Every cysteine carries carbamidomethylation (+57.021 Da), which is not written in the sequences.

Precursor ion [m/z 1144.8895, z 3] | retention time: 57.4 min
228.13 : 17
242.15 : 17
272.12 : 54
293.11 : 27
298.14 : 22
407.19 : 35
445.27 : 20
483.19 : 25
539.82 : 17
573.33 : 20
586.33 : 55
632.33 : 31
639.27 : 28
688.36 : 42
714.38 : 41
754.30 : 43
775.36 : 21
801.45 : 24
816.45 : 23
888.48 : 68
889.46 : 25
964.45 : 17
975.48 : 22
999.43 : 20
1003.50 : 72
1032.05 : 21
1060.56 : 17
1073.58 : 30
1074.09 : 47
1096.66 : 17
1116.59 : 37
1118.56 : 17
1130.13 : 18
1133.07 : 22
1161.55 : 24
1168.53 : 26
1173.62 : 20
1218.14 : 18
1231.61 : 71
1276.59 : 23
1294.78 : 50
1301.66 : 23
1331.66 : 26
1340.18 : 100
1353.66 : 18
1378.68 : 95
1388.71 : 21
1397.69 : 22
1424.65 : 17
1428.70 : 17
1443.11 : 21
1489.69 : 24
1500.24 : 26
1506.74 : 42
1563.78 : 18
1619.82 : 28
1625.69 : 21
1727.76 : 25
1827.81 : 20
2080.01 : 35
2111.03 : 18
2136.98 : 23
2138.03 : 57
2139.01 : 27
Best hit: VGDYGFDPFGLGKPAEYLQFDLDSLDQNLAK
Estimated confidence: 0.99
Theoretical neutral mass: 3431.6562 Da
Precursor mass error: -2.8 ppm
Bond coverage: 17 of 30
Order not fixed by the main ion series: V1-D3, Y4-F6, P8-F9, G10-L11, G12-K13, P14-Y17, N28-K31
Fragment annotation: 228.13 (NL internal); 242.15 (LQ internal); 272.12 (b3); 293.11 (EY internal); 298.14 (PAE internal); 445.27 (y4); 483.19 (DYGF internal); 573.33 (y5); 639.27 (b6); 688.36 (y6); 754.30 (b7); 801.45 (y7); 888.48 (y8); 1003.50 (y9); 1116.59 (y10); 1133.07 (y20^2); 1168.53 (b11); 1218.14 (y22^2); 1231.61 (y11); 1331.66 (y24-17^2); 1340.18 (y24^2); 1353.66 (b13); 1378.68 (y12); 1388.71 (y25-18^2); 1397.69 (y25^2); 1489.69 (y13-17); 1506.74 (y13); 1619.82 (y14); 2080.01 (y18)

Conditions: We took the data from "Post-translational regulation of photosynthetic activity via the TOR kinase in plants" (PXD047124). The sample derives from Nicotiana benthamiana. The sample: material: leaf; treatment: vehicle (DMSO). enzyme=trypsin. Mass spectrometer: Q Exactive. Fragmentation method: HCD.